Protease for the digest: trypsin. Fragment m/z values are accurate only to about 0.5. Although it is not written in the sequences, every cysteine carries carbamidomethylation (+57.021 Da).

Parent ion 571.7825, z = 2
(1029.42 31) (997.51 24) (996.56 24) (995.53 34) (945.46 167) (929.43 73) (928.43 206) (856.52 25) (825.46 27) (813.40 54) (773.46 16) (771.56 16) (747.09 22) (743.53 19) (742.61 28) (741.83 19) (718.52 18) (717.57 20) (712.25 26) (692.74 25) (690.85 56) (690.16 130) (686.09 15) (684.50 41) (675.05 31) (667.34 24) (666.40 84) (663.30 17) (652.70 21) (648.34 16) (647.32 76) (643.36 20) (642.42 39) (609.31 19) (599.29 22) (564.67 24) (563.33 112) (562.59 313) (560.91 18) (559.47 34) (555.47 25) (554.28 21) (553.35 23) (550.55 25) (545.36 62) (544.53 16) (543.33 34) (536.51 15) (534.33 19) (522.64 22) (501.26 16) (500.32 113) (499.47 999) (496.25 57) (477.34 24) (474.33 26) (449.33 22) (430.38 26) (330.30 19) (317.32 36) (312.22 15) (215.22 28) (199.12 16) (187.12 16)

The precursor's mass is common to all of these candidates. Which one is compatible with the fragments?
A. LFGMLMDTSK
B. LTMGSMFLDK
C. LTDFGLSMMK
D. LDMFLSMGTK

Pick C, LTDFGLSMMK.

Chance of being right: 0.99
Annotated peaks: 496.25 -> y4, 666.40 -> y6, 813.40 -> y7, 928.43 -> y8, 1029.42 -> y9, 215.22 -> b2, 477.34 -> b4, 647.32 -> b6, 449.33 -> a4, 562.59 -> precursor-H2O++, 667.34 -> y6 isotope, 929.43 -> y8 isotope